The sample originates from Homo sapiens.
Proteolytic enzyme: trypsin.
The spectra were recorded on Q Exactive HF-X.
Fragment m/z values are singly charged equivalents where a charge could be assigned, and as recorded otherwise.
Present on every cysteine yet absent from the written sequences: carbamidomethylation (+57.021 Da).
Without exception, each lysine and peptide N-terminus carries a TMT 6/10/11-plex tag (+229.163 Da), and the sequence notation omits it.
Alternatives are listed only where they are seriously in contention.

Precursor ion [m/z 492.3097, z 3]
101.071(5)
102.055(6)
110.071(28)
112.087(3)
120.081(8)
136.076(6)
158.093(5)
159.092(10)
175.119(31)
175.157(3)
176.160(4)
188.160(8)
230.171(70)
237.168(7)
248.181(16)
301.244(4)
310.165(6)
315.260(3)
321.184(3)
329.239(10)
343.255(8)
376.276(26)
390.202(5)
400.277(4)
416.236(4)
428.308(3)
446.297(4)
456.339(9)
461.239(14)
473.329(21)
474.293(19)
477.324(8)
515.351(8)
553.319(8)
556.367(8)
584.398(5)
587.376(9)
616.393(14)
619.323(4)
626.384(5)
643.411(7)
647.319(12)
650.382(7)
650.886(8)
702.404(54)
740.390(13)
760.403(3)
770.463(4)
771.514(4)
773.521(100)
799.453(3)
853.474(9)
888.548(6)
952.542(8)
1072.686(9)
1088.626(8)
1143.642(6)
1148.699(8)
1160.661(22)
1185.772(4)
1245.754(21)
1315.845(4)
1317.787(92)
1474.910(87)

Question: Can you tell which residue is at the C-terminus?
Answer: Residue: arginine (R).

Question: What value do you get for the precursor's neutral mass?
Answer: Mass (neutral) 1473.907 Da, computed as (m/z − 1.00728) × 3.

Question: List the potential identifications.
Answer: PFLDIQKR (confidence 99%)

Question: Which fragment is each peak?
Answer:
- 175.119: y1
- 773.521: y4
- 888.548: y5
- 1148.699: y7
- 474.293: b2
- 587.376: b3
- 702.404: b4
- 158.093: y1-NH3
- 515.351: y2-NH3
- 643.411: y3-NH3
- 446.297: a2
- 1474.910: parent
- 101.071: imm Q
- 112.087: imm R-NH3
- 120.081: imm F
- 230.171: tag ion

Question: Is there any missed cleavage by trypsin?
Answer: 1 missed: after K7.